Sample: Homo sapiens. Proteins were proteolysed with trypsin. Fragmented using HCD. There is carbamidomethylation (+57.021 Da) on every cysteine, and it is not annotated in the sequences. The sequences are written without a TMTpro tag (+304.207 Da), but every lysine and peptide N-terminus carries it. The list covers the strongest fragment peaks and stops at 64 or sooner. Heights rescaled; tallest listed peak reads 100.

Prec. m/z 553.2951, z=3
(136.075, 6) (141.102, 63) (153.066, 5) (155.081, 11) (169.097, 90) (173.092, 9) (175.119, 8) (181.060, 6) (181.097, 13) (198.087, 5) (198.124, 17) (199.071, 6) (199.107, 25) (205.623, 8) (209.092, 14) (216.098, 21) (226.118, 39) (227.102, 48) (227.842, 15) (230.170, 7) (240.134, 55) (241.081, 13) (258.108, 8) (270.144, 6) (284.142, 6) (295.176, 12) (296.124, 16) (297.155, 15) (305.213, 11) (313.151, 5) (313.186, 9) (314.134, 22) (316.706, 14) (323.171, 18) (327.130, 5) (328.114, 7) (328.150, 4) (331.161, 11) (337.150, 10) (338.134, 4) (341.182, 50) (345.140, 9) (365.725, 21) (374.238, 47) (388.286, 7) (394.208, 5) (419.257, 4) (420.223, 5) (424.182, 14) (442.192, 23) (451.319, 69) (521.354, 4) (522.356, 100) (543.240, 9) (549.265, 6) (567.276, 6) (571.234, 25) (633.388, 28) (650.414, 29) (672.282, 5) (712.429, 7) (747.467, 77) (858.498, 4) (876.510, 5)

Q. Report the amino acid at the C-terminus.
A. Lysine, written K.

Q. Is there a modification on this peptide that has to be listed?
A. Yes, namely oxidation on M3.

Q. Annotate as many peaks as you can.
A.
- 297.16: int(PQA)
- 305.21: tag ion
- 365.73: y4-NH3++
- 374.24: y4++
- 451.32: y1
- 522.36: y2
- 633.39: y3-NH3
- 650.41: y3
- 747.47: y4

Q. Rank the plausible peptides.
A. ESM(ox)ENPQAK
Probability correct: 95%